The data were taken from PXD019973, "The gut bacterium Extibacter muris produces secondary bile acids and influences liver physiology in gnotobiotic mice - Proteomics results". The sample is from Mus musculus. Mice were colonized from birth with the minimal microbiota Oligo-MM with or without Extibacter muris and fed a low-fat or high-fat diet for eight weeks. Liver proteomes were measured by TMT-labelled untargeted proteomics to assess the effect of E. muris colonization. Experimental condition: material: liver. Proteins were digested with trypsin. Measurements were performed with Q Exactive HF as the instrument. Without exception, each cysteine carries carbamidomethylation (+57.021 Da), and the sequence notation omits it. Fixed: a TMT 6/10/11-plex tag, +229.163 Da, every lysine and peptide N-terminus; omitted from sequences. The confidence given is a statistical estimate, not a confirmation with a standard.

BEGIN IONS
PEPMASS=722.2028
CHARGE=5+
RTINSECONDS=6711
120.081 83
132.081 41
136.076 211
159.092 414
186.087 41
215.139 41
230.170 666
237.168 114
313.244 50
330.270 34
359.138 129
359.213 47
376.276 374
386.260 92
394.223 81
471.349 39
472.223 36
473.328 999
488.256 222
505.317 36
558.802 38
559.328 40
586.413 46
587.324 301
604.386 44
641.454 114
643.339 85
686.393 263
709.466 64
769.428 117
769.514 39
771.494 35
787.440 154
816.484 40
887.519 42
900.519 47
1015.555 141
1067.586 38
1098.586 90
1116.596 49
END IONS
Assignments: 473.33 (y2); 230.17 (tag ion); 159.09 (imm(W)); 376.28 (y1); 587.32 (b3); 686.39 (b4); 488.26 (b2); 136.08 (imm(Y)); 787.44 (b5); 1015.56 (b7); 359.14 (int. PTC); 769.43 (b5-H2O); 641.45 (int. GLLK); 237.17 (y2 2+); 1098.59 (b8-H2O); 1116.60 (b8); 359.21 (b1); 900.52 (b6); 586.41 (y3); 186.09 (int. QG); 215.14 (int. TI); 559.33 (a3); 471.35 (int. LK); 472.22 (int. PTCL); 771.49 (y5)
Proposed sequence: EEVVTIDTWMQGLLKPTCLYGQLPK, near certain, 99%
Mods: only the fixed ones
Elemental formula: C156[13C]12H271N34[15N]3O45S2
Error: -0.9 ppm
Share of listed intensity explained: 85%
Backbone bonds with an ion: 12 of 24
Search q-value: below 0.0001
Precursor neutral mass: 3605.978 Da